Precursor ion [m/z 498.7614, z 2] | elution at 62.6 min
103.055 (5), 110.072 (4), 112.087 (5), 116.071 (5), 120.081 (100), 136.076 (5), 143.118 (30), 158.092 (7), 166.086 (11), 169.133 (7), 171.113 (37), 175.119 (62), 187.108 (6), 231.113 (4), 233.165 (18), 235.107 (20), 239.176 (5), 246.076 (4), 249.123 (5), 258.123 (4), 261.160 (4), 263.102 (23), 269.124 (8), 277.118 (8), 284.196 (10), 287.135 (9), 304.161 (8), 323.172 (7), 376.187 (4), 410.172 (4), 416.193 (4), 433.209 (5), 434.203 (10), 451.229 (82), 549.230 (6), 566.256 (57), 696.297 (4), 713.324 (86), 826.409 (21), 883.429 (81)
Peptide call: LGLFDFER (confidence 99%)
Modifications: none | Error: +0.6 ppm | Explained intensity: 90% | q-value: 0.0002 | Observed mass: 995.508 Da
Identified fragments: 120.08 (immonium F) | 713.32 (y5) | 451.23 (y3) | 883.43 (y7) | 175.12 (y1) | 566.26 (y4) | 171.11 (b2) | 143.12 (a2) | 263.10 (FD internal) | 826.41 (y6) | 235.11 (FD-CO internal) | 233.17 (LF-CO internal) | 284.20 (b3) | 434.20 (y3-NH3) | 287.14 (y2-NH3) | 304.16 (y2) | 277.12 (FE internal) | 158.09 (y1-NH3) | 549.23 (y4-NH3) | 249.12 (FE-CO internal) | 112.09 (immonium R-NH3) | 433.21 (y7-H2O^2) | 696.30 (y5-NH3) | 376.19 (LFD internal) | 261.16 (LF internal) | 410.17 (FDF internal)

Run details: The specimen is from Synechococcus elongatus PCC 7942 = FACHB-805. Conditions of this sample: strain: PCC 7942; material: isolated thylakoid membranes; genotype: wild type; medium: BG11; treatment: growth light (40 µmol photons m-2 s-1); time: 14 days. Cleaved with trypsin. Instrument: Q Exactive.